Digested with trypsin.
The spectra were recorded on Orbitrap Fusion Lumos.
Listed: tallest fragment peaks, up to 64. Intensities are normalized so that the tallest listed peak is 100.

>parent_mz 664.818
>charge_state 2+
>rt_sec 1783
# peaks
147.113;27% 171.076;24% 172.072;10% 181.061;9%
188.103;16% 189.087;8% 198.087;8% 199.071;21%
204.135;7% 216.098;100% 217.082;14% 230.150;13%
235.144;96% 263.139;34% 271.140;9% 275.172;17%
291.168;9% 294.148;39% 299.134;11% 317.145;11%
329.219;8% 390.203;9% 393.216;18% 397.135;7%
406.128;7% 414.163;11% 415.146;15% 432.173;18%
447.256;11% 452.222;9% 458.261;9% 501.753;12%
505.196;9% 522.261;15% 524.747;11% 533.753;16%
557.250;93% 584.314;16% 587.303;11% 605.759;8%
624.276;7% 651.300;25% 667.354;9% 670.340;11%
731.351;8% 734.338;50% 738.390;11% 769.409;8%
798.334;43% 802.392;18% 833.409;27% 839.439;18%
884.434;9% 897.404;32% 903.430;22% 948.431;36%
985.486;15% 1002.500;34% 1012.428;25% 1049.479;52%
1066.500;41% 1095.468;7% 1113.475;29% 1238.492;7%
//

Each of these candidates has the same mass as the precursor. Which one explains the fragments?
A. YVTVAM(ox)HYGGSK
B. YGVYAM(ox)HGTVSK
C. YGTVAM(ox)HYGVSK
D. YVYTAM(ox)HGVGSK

D = YVYTAM(ox)HGVGSK.

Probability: 0.99
Assignments:
147.11	y1
235.14	a2
263.14	b2
291.17	y3
447.26	y5
452.22	y9++
501.75	y10-CH4SO++
524.75	y10-H2O++
533.75	y10++
584.31	y6
667.35	y7-CH4SO
731.35	y7
738.39	y8-CH4SO
802.39	y8
839.44	y9-CH4SO
903.43	y9
1002.50	y10-CH4SO
1049.48	y10-NH3
1066.50	y10
Probable second peptide in the scan: TNTDVM(ox)EEVM(ox)K/2 at m/z 664.79, with b2 216.10, y2 294.15, b3 317.15, y3 393.22, b4 432.17, y4 522.26, y5 651.30, y6 798.33, y7 897.40, y8 1012.43, y9 1113.48